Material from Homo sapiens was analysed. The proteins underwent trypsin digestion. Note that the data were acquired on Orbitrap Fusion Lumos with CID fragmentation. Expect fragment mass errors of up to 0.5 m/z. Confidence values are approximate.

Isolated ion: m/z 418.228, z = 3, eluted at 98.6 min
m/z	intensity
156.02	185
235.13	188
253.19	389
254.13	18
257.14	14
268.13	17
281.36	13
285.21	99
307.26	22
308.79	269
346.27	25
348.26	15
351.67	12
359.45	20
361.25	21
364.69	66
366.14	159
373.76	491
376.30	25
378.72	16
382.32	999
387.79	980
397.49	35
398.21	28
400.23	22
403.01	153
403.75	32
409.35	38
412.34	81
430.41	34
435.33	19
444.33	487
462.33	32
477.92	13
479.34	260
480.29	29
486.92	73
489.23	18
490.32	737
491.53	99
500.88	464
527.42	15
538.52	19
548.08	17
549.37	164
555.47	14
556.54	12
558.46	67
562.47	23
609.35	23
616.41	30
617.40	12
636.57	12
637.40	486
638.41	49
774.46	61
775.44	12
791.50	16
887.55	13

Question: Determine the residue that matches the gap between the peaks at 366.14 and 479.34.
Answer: The gap equals 113.20 and corresponds to leucine or isoleucine (L/I), which has a residue mass of 113.08.

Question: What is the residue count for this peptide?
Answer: Residue count: 8.

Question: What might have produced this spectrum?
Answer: [TMT6plex]-MEFHLIPH (confidence 0.99)

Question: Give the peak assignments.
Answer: y1+ at 156.02 | y2+ at 253.19 | y3+ at 366.14 | y4+ at 479.34 | y5+ at 616.41 | y5++ at 308.79 | y6++ at 382.32 | b1+ at 361.25 | b2+ at 490.32 | b3+ at 637.40 | b4+ at 774.46 | b4++ at 387.79 | b5+ at 887.55 | b5++ at 444.33 | b6++ at 500.88 | b7++ at 549.37 | y2-H2O+ at 235.13 | a2+ at 462.33 | a3+ at 609.35 | precursor-H2O+++ at 412.34 | y4+ isotope at 480.29 | y5+ isotope at 617.40 | b3+ isotope at 638.41 | b4+ isotope at 775.44

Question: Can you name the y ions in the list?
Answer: y1, y2, y3, y4, y5 and y6.